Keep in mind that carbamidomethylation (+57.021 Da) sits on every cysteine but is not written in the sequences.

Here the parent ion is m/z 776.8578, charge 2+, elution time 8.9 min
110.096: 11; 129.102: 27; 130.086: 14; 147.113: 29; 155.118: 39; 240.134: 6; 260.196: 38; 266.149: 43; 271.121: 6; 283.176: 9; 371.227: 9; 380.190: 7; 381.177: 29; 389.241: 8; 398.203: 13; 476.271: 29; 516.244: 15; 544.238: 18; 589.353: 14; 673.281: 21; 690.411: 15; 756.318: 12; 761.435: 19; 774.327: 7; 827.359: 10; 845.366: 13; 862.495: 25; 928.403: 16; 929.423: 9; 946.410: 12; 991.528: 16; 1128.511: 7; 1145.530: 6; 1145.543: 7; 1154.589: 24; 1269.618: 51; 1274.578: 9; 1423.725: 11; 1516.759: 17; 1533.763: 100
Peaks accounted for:
147.113	y1
129.102	y1-H2O
130.086	y1-NH3
1128.511	b9-NH3
1145.530	b9
271.121	b2-NH3
ID: MRPWTAWSECTK
Confidence: low, 60%

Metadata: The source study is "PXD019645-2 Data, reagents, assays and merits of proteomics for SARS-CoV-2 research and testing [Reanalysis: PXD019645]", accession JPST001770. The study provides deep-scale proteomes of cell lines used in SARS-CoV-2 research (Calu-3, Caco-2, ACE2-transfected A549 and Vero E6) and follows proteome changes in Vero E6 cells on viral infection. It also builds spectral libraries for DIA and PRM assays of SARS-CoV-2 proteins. Protease: trypsin. Tandem mass spectra were obtained on Orbitrap Fusion Lumos.